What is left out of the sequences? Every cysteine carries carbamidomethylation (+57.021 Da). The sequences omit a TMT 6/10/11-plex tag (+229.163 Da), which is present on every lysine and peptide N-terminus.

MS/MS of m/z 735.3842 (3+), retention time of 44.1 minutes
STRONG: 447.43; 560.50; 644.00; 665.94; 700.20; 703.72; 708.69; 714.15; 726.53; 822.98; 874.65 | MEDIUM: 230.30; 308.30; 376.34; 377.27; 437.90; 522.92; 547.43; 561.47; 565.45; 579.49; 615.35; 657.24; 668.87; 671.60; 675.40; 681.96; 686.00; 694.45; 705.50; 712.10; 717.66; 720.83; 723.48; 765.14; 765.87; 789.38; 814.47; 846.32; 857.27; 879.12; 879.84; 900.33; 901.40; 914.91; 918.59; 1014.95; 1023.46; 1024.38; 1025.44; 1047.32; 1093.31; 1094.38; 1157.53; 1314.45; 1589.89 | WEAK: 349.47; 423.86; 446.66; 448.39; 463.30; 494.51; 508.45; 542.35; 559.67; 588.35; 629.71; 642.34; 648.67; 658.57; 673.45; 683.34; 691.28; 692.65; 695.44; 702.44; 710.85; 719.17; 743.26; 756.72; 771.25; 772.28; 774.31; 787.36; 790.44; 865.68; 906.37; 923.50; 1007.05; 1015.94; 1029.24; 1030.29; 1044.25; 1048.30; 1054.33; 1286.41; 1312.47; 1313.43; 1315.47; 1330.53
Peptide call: RGGDAGMP(ox)GIEENDLAK, 0.85 or RGGDAGM(ox)PGIEENDLAK, 0.15
The fragments leave the site open.
Mods: oxidation on P8
Elemental formula: C86[13C]8H156N24[15N]2O32S
Mass error: -0.0 ppm
Share of listed intensity explained: 46%
Species: Homo sapiens
Order not shown by the fragments: R1-D4, A5-M7
Explained peaks for the first candidate: {"b14^2+": 822.98, "b12^2+": 708.69, "b11^2+": 644.00, "b7": 874.65, "y3": 560.50, "y2": 447.43, "y10^2+": 665.94, "b6-NH3": 726.53, "y1": 376.34, "b16^2+": 914.91, "y6": 918.59, "b10^2+": 579.49, "y4": 675.40, "b9^2+": 522.92, "b15^2+": 879.84, "b4^2+": 308.30, "b4": 615.35, "b7^2+": 437.90, "y13": 1589.89, "y3 iso1": 561.47, "y2 iso1": 448.39, "b8^2+": 494.51}

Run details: Sample organism: Homo sapiens. Cells and islets lysed, FASP digestion, TMT 11-plex labelling, offline basic pH reversed-phase fractionation into 12 fractions; nanoLC (Accucore C18, 2.5 h gradient) on Orbitrap Fusion with multi-notch SPS-MS3 quantification. The digesting enzyme was trypsin. Run on Orbitrap Fusion, fragmented with CID. MS2 resolution: low (0.5 m/z tolerance).